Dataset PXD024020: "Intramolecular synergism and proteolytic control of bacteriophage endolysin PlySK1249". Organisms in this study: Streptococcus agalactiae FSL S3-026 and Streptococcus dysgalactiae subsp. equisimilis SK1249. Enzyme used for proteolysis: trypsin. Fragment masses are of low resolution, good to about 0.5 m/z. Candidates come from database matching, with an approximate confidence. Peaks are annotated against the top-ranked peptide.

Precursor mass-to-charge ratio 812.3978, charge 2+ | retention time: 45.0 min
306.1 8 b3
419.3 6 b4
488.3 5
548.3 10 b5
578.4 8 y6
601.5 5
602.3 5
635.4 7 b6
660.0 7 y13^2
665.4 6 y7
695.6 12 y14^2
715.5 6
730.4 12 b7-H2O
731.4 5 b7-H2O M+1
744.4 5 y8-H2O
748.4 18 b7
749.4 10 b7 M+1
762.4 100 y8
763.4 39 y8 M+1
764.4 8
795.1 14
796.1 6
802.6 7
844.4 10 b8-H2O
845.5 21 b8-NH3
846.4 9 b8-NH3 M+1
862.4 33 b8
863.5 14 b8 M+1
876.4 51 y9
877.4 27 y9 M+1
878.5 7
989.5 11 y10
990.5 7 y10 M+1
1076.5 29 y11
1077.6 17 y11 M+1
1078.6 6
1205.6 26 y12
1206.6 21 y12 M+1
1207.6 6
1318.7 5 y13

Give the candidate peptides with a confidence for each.
* YAAIESLNPSGGSETK (99%)

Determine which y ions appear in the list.
y6, y7, y8, y9, y10, y11, y12, y13 and y14.

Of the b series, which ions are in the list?
b3, b4, b5, b6, b7 and b8.

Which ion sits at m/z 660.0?
That peak, m/z 660.0, is y13^2: the last 13 residues (IESLNPSGGSETK), charge 2+.